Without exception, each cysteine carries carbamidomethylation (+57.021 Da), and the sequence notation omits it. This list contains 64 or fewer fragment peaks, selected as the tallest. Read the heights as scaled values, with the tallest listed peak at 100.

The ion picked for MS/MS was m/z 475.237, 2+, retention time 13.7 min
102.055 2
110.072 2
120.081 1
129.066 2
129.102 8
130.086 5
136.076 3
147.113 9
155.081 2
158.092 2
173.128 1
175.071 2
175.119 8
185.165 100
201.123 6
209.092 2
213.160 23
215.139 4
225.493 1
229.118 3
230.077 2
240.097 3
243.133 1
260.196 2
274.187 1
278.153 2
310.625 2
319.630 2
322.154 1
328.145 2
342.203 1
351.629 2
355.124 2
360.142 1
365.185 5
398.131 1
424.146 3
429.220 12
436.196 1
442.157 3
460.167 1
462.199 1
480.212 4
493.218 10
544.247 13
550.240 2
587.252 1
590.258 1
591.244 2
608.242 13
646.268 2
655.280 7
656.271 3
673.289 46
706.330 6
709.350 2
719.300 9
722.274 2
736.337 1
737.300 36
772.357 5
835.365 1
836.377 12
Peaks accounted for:
y1	147.113
y2	278.153
y3	365.185
y4	480.212
y7	836.377
b2	213.160
b3	342.203
y1-H2O	129.102
y1-NH3	130.086
y4-H2O	462.199
y5-H2O	590.258
y5-NH3	591.244
y6-H2O	719.300
a2	185.165
VE-CO internal	201.123
VE internal	229.118
EQDS internal	460.167
immonium E	102.055
ID: LVEQDSMK
How sure: secure, 99%
Not ruled out: none found
Molecular formula: C39H68N10O15S
Theoretical neutral mass: 948.4586 Da
Backbone bonds with an ion: 7 of 7
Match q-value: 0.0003
Measured neutral mass: 948.459 Da
Stretches of unproven order: none

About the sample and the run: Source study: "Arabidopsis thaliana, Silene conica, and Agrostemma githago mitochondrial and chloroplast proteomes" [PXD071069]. Sample details: organism: Arabidopsis thaliana; strain: Col-0; material: purified chloroplasts from rosette leaves; time: about 9 weeks after sowing; medium: potting mix, short day (10 h light); extract: PreOmics iST lysis, S-trap tryptic digest. The enzyme used for digestion was trypsin. Fragmentation was carried out by HCD, with Q Exactive HF as the instrument.